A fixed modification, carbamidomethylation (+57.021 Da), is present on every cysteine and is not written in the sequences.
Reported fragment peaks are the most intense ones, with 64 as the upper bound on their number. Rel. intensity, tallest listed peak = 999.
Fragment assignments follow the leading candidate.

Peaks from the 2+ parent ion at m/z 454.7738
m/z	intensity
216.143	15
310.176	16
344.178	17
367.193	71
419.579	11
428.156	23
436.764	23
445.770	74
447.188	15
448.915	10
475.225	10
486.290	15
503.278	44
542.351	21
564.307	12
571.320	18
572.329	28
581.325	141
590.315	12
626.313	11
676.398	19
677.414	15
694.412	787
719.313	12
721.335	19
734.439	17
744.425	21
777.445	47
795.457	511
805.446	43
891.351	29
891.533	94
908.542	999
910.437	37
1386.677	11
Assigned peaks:
- y2 +YK, 310.176
- y3 +G, 367.193
- y4 +K(hib), 581.325
- y5 +L, 694.412
- y6 +T, 795.457
- b4, 542.351
- y4-NH3, 564.307
- y6-H2O, 777.445
- b6-H2O, 744.425
- precursor-H2O++, 445.770
- precursor, 908.542
- int. TLK(hib)G, 486.290
Proposed peptides: {"LTLK(hib)GYK": "90%"}
Explained intensity: 84%
Bond coverage: 5 of 6
Species: Mus musculus
Observed mass: 907.533 Da
Order taken from the database: Y6-K7

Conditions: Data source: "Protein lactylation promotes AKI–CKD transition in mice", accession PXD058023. Sample source (organism): Mus musculus. Sample conditions: material: kidney. The digesting enzyme was trypsin. The measurements were made on timsTOF Pro. Fragments with a clear isotope pattern were recalculated as singly charged ions.